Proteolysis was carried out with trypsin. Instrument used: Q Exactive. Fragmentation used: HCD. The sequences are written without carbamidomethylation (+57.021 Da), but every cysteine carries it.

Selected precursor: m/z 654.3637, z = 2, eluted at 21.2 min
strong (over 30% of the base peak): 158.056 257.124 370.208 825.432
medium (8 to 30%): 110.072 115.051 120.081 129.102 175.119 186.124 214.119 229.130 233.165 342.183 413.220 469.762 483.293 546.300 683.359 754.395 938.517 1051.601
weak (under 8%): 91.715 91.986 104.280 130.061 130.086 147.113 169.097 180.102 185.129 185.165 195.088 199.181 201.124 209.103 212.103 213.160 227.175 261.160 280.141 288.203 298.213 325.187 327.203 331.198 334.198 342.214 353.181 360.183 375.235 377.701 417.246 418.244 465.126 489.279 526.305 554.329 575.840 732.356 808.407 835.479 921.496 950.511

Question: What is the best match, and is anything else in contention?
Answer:
  [+43.0058]-NVIIAAHGNSLR (90%)

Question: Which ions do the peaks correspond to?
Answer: y1 (175.119); y2 (288.203); y3 (375.235); y4 (489.279); y5 (546.300); y6 (683.359); y6^2 (342.183); y7 (754.395); y7^2 (377.701); y8 (825.432); y8^2 (413.220); y9 (938.517); y9^2 (469.762); y10 (1051.601); y10^2 (526.305); y11^2 (575.840); b1 (158.056); b2 (257.124); b3 (370.208); b4 (483.293); b5 (554.329); y8-NH3 (808.407); y9-NH3 (921.496); b3-NH3 (353.181); a1 (130.061); a2 (229.130); a3 (342.214); internal IA (185.129); internal VI-CO (185.165); internal HG (195.088); internal II-CO (199.181); internal SL (201.124); internal AH (209.103); internal VI (213.160); internal II (227.175); internal AAH (280.141); internal IIA (298.213); immonium H (110.072)

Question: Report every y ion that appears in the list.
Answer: y1, y2, y3, y4, y5, y6, y7, y8, y9, y10 and y11.